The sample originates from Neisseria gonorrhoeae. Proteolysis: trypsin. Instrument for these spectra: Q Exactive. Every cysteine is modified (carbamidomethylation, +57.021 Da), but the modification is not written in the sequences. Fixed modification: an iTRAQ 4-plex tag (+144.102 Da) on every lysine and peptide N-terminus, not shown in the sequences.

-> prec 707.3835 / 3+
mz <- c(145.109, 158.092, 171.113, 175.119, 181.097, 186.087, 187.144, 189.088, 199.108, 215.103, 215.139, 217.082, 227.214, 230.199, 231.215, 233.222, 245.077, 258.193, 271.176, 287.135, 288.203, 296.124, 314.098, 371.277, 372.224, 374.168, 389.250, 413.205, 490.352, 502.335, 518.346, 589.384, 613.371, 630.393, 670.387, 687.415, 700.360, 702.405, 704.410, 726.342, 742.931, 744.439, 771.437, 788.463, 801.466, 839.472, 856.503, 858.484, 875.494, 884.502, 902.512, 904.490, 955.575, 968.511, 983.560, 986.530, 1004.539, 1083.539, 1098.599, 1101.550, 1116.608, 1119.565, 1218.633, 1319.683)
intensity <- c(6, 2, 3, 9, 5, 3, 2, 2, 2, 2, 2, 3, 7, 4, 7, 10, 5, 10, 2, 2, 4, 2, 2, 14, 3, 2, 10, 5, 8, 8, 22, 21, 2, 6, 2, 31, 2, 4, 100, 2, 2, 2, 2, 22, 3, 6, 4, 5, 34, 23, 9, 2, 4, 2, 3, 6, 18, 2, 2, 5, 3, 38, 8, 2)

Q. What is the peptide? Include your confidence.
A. LLFADPTVDESTGQITLR (high)

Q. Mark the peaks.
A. {"whole tag": 145.109, "y1-NH3": 158.092, "internal PT-CO": 171.113, "y1": 175.119, "internal PT-H2O": 181.097, "internal GQ": 186.087, "internal IT-CO": 187.144, "internal ST": 189.088, "internal PT": 199.108, "internal VD": 215.103, "internal IT": 215.139, "internal ES": 217.082, "a1": 230.199, "internal DE": 245.077, "b1": 258.193, "y2-NH3": 271.176, "internal TGQ": 287.135, "y2": 288.203, "b2": 371.277, "y3-NH3": 372.224, "internal STGQ": 374.168, "y3": 389.250, "internal DPTV": 413.205, "a3": 490.352, "y4": 502.335, "b3": 518.346, "b4": 589.384, "y5-NH3": 613.371, "y5": 630.393, "y6-NH3": 670.387, "y6": 687.415, "y13-NH3++": 700.360, "b5": 704.410, "y7-NH3": 771.437, "y7": 788.463, "b6": 801.466, "y8": 875.494, "b7-H2O": 884.502, "b7": 902.512, "b8-H2O": 983.560, "y9-H2O": 986.530, "y9": 1004.539, "b9-H2O": 1098.599, "y10-H2O": 1101.550, "b9": 1116.608, "y10": 1119.565, "y11": 1218.633, "y12": 1319.683}

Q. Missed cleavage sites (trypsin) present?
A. Missed cleavages: none.

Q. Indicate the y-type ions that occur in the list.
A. y1, y2, y3, y4, y5, y6, y7, y8, y9, y10, y11 and y12.

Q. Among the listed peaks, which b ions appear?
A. b1, b2, b3, b4, b5, b6, b7 and b9.